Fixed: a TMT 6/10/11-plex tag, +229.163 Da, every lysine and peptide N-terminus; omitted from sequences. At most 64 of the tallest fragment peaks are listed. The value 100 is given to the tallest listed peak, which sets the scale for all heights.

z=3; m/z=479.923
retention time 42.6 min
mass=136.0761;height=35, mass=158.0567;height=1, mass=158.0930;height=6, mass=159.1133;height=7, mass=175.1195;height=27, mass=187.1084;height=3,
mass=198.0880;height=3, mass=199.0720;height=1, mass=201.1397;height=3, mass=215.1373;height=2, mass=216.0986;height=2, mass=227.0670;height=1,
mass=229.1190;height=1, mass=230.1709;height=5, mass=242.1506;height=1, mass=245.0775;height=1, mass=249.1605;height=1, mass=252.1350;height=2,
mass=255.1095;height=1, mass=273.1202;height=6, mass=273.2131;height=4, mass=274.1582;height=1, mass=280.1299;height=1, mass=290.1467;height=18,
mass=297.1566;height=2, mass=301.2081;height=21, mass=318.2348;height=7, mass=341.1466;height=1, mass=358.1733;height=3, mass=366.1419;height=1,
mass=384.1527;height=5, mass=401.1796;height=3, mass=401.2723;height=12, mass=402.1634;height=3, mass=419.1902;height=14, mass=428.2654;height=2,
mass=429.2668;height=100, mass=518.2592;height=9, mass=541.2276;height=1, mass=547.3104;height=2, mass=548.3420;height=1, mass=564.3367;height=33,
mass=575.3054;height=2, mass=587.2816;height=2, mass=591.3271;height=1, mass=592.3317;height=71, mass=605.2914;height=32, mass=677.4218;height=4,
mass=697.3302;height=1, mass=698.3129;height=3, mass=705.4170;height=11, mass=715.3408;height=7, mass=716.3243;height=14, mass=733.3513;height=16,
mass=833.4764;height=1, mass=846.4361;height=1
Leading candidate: AQYLQSVEDR [99%]
PTMs: only the fixed ones; Calculated mass: 1436.7462 Da; Intensity explained: 92%; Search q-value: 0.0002; Organism: Drosophila melanogaster; Order not shown by the fragments: none
Peaks accounted for: 175.1195 y1, 290.1467 y2, 419.1902 y3, 518.2592 y4, 605.2914 y5, 733.3513 y6, 846.4361 y7, 301.2081 b1, 429.2668 b2, 592.3317 b3, 705.4170 b4, 833.4764 b5, 158.0930 y1-NH3, 273.1202 y2-NH3, 401.1796 y3-H2O, 402.1634 y3-NH3, 587.2816 y5-H2O, 715.3408 y6-H2O, 716.3243 y6-NH3, 358.1733 y6-H2O^2, 575.3054 b3-NH3, 273.2131 a1, 401.2723 a2, 564.3367 a3, 677.4218 a4, 159.1133 internal-SV-CO, 187.1084 internal-SV, 198.0880 internal-QS-H2O, 216.0986 internal-QS, 227.0670 internal-ED-H2O, 229.1190 internal-VE, 242.1506 internal-LQ, 245.0775 internal-ED, 136.0761 Y immonium, 230.1709 tag ion

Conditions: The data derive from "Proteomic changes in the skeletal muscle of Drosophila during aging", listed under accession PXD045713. The sample analysed here came from Drosophila melanogaster. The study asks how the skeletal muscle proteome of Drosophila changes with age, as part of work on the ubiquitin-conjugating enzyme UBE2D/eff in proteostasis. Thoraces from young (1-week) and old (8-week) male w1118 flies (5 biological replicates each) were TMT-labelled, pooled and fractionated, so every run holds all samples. The sample: run type: fraction series; strain: w1118; material: thorax (skeletal muscle), male; mixed conditions: age 1 week and 8 weeks; fraction: 15. Enzymatic digestion was performed using trypsin. The measurements used Orbitrap Fusion as the mass spectrometer and HCD for fragmentation.